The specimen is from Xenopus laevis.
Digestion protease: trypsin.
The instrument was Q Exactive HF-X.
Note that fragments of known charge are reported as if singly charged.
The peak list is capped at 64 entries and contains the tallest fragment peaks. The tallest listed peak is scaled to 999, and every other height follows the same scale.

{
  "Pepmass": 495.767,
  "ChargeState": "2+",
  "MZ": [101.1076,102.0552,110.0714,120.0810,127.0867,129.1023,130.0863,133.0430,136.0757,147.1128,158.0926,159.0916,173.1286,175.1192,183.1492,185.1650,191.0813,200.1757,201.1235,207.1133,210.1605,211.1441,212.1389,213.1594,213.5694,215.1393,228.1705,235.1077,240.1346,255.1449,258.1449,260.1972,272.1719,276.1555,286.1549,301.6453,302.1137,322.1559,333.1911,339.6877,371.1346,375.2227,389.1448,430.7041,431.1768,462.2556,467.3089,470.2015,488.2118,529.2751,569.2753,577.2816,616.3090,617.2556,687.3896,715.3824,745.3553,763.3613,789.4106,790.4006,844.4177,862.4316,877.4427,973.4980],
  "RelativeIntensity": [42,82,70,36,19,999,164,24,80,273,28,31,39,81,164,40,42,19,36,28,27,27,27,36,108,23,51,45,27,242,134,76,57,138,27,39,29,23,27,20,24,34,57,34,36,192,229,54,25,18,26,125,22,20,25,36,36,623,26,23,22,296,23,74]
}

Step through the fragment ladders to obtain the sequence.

From precursor m/z 495.767 and charge 2+, the neutral mass comes to 989.519 Da.

y ions read from the C-terminal end; the starting point is water plus a proton (19.018):
y1 147.1128: +128.0950 = K
y2 276.1555: +129.0427 = E
y3 375.2227: +99.0672 = V
y4 462.2556: +87.0329 = S
y5 577.2816: +115.0260 = D
y6 763.3613: +186.0797 = W
y7 862.4316: +99.0703 = V
Subtract the last y ion from the whole peptide (MH+): 128.10 = K

In the b series, reading runs from the N-terminus and begins at a proton (1.007):
b2 228.1705: +227.1632 = a gap that could be K + V
b4 529.2751: +301.1046 = a gap that could be D + W
b5 616.3090: +87.0339 = S
b6 715.3824: +99.0734 = V
b7 844.4177: +129.0353 = E
Delta (MH+ - H2O - last b): 128.10 = K

The spectrum is assigned to KVWDSVEK, calculated mass 989.518 Da.

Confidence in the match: 0.99
Matched peaks: 101.11: a1, 102.06: immonium E, 129.10: y1-H2O, 130.09: y1-NH3, 147.11: y1, 159.09: immonium W, 200.18: a2, 210.16: b2-H2O, 211.14: b2-NH3, 228.17: b2, 258.14: y2-H2O, 276.16: y2, 286.15: internal VW, 302.11: internal WD, 371.13: internal WDS-H2O, 375.22: y3, 389.14: internal WDS, 431.18: internal DSVE, 462.26: y4, 488.21: internal VWDS, 529.28: b4, 577.28: y5, 616.31: b5, 715.38: b6, 745.36: y6-H2O, 763.36: y6, 844.42: b7, 862.43: y7